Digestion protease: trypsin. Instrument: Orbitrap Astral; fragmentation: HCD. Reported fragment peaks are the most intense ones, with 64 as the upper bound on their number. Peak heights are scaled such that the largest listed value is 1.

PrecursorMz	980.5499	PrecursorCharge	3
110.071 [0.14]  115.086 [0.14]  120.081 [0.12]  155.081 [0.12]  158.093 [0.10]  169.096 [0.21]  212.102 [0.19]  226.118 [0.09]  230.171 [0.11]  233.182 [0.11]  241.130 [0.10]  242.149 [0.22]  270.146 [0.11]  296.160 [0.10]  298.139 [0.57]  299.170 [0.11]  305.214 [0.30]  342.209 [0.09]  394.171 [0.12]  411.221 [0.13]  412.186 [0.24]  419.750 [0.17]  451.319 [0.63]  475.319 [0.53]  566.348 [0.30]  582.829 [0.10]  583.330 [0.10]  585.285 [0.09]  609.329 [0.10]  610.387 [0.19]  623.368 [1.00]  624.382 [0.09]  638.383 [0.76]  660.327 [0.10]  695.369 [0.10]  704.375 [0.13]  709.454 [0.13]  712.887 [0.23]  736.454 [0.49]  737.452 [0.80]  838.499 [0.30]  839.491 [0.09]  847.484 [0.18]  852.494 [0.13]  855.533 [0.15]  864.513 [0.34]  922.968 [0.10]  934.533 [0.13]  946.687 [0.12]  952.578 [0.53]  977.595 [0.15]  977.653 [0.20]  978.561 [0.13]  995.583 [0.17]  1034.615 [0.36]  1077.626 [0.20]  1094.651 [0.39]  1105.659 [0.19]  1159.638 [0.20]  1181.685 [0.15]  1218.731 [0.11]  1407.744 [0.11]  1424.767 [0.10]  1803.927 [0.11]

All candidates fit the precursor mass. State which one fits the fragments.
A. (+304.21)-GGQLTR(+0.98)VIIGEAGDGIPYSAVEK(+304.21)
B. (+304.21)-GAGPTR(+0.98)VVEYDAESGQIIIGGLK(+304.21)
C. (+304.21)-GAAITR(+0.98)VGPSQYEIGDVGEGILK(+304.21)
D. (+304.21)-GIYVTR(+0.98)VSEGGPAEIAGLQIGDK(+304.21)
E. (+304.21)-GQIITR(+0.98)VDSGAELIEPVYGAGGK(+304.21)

D

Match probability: 90%
Fragment annotation: [(623.368, "y3"), (737.452, "b4"), (638.383, "b3"), (451.319, "y1"), (298.139, "PAE internal"), (475.319, "b2"), (736.454, "y4"), (1094.651, "b7"), (1034.615, "y7"), (864.513, "y5"), (305.214, "intact tag"), (838.499, "b5"), (566.348, "y2"), (712.887, "b11^2"), (242.149, "LQ internal"), (169.096, "PA internal"), (1077.626, "b7-17"), (610.387, "a3"), (1105.659, "y8"), (212.102, "GGP internal"), (847.484, "y5-17"), (995.583, "b6"), (977.595, "y6"), (1181.685, "b8"), (709.454, "a4"), (978.561, "b6-17"), (704.375, "b11-17^2"), (411.221, "PAEI internal"), (155.081, "GP internal"), (299.170, "GLQ internal"), (1407.744, "b11-17"), (1218.731, "y9"), (583.330, "b8-17^2 isotope"), (582.829, "b8-17^2"), (1424.767, "b11"), (226.118, "GPA internal")]